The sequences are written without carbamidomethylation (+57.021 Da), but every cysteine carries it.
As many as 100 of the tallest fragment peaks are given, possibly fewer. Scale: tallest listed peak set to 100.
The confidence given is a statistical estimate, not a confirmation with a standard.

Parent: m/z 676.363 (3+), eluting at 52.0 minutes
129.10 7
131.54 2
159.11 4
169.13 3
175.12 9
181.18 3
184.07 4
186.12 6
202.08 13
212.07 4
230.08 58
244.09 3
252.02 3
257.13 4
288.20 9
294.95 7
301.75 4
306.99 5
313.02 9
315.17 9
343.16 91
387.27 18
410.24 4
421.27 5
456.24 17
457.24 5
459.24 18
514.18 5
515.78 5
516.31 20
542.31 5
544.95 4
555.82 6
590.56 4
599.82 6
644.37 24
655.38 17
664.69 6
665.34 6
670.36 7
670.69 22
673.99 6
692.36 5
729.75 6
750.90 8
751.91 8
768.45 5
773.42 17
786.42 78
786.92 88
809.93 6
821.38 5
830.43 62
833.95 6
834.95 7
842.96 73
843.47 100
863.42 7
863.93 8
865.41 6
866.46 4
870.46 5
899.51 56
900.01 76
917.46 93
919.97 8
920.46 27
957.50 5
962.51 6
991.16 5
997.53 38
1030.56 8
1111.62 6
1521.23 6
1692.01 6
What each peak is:
175.12: y1
202.08: a2
212.07: b2-H2O
230.08: b2
244.09: internal DQ
288.20: y2
315.17: a3
343.16: b3
387.27: y3
456.24: b4
459.24: y8^2
515.78: y9^2
516.31: y4
555.82: b10^2
644.37: y5
655.38: b6
670.36: parent-H2O^3
670.69: parent-NH3^3
692.36: b13^2
750.90: y13^2
773.42: y6
786.42: y14^2
786.92: y14^2 13C
830.43: y7
833.95: y15-H2O^2
842.96: y15^2
843.47: y15^2 13C
899.51: y16^2
900.01: y16^2 13C
917.46: y8
997.53: b9
1030.56: y9
Peptide: NDLIAKVDQLSGEQEVLR (confidence 99%)
Formula: C86H147N25O31
Theoretical neutral mass: 2026.0695 Da
Intensity explained: 80%
Species: Homo sapiens
Measured neutral mass: 2026.067 Da
Residues the ladder does not order: N1-D2, V7-Q9

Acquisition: Species sampled: Homo sapiens. The peptides come from proteins digested with trypsin. Fragmented by HCD.